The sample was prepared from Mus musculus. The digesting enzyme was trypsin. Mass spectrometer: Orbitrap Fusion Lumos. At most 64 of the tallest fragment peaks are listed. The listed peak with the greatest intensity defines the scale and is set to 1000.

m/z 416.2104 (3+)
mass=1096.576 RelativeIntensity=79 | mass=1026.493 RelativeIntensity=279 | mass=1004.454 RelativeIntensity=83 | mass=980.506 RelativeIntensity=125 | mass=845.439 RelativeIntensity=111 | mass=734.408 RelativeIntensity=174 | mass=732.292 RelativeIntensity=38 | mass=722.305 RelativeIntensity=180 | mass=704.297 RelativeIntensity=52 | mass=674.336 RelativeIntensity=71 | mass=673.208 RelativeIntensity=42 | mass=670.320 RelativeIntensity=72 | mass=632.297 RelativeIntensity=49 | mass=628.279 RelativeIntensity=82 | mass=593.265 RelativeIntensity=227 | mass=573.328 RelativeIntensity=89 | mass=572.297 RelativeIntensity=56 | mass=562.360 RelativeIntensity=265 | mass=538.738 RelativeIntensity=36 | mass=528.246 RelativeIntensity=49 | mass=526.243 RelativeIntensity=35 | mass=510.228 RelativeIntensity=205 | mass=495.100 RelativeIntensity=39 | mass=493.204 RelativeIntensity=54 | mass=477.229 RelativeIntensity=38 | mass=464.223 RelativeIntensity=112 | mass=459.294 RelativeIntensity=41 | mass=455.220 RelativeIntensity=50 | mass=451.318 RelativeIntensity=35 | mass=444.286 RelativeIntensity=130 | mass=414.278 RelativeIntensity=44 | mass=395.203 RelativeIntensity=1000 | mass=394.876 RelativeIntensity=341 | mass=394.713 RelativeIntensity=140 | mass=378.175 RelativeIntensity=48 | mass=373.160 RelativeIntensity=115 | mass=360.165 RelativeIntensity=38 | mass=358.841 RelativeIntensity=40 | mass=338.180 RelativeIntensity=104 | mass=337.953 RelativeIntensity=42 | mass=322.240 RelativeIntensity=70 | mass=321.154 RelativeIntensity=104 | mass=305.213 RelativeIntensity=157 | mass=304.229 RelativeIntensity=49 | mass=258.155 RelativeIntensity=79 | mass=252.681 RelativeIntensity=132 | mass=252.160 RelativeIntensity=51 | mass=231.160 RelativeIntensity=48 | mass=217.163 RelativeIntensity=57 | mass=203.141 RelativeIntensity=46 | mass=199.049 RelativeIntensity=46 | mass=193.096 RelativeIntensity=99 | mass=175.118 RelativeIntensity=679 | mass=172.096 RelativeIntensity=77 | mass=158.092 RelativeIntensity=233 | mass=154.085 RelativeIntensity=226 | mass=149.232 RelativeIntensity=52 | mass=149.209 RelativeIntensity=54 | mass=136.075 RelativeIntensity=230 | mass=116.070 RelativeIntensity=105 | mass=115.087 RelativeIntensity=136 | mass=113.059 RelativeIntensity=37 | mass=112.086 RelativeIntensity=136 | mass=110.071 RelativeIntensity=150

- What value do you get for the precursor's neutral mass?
  First m/z − 1.00728, then × 3: 1245.609 Da.

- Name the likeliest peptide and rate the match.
  [TMTpro]-REM[Oxidation]DGYR (99%)

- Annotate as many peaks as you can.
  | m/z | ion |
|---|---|
| 175.118 | y1+ |
| 338.180 | y2+ |
| 395.203 | y3+ |
| 510.228 | y4+ |
| 231.160 | b1++ |
| 455.220 | b5++ |
| 158.092 | y1-NH3+ |
| 321.154 | y2-NH3+ |
| 378.175 | y3-NH3+ |
| 493.204 | y4-NH3+ |
| 593.265 | y5-CH4SO+ |
| 722.305 | y6-CH4SO+ |
| 573.328 | b2-NH3+ |
| 845.439 | b5-CH4SO+ |
| 562.360 | a2+ |
| 394.876 | precursor-CH4SO+++ |
| 112.086 | Imm-R-NH3 |
| 136.075 | Imm-Y |
| 305.213 | tag ion |

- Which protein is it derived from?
  UDP-glucose:glycoprotein glucosyltransferase 1 (Uggt1, Q6P5E4), residues 1390 to 1396.

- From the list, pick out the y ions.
  y1, y2, y3 and y4.